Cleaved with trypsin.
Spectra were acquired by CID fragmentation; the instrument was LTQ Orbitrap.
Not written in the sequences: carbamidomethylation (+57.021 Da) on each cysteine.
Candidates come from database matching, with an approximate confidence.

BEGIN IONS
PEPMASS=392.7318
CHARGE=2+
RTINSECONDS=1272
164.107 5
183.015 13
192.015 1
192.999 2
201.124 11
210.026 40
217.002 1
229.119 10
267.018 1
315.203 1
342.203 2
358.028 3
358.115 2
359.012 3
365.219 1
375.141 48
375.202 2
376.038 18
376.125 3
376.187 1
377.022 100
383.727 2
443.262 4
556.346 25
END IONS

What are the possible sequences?
DIIQAPK, 0.95

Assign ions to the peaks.
a2 = 201.124 | b2 = 229.119 | y3 = 315.203 | b3 = 342.203 | p-H2O++ = 383.727 | y4 = 443.262 | y5 = 556.346

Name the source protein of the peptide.
Chromosomal replication initiator protein DnaA (dnaA, P68867), residues 349 to 355 (other genes whose proteins hold it: 1).

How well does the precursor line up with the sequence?
m/z (calc) = 392.7318; error = 0.0 ppm.

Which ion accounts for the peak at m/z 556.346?
The peak at m/z 556.346 belongs to y5, i.e. the last 5 residues (IQAPK), charge 1+.